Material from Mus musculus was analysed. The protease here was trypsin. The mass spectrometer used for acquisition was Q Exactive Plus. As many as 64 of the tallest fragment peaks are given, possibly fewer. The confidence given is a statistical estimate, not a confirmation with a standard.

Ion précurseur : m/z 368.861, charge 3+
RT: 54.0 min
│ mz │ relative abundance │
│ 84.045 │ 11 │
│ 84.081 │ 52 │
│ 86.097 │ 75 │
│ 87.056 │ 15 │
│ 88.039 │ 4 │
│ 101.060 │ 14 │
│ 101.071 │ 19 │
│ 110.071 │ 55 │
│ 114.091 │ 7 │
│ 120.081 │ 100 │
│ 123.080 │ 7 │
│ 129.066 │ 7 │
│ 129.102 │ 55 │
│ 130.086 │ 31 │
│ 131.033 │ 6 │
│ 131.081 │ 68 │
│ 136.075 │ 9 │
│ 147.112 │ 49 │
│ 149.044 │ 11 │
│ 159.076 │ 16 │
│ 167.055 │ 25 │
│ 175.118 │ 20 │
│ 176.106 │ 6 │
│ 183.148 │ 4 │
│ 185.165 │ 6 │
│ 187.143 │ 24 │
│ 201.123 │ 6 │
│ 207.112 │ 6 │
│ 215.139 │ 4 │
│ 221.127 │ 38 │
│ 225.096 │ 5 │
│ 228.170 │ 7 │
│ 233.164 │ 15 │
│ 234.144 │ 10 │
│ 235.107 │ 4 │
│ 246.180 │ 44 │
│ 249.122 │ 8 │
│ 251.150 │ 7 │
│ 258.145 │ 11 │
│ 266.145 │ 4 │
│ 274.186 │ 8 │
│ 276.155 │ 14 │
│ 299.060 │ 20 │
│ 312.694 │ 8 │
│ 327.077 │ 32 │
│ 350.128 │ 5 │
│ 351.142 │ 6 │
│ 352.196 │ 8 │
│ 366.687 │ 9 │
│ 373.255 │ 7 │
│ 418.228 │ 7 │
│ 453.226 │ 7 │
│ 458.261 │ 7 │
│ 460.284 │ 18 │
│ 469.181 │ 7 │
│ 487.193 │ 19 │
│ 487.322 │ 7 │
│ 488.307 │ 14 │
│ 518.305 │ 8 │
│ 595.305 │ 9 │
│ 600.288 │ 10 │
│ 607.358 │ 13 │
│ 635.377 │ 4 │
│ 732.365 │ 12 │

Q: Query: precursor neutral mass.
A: 1103.561 Da; that is (m/z − 1.00728) times 3.

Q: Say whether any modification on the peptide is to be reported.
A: Negative.

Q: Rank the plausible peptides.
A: SATLHSFDVK
Certainty: 99%

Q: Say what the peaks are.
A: y_1 at 147.11, y_2 at 246.18, y_5 at 595.31, y_6 at 732.37, y_6 2+ at 366.69, b_2 at 159.08, y_1-H2O at 129.10, y_1-NH3 at 130.09, y_2-H2O at 228.17, a_2 at 131.08, int TL-CO at 187.14, int SF-CO at 207.11, int TL at 215.14, int HS at 225.10, int SF at 235.11, int LH at 251.15, int TLH at 352.20, int HSFD at 487.19, imm. K-NH3 at 84.08, imm. L/I at 86.10, imm. D at 88.04, imm. H at 110.07, imm. F at 120.08

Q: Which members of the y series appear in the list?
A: y1, y2, y5 and y6.

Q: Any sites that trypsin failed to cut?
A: Missed cleavages: none.

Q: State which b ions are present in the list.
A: b2.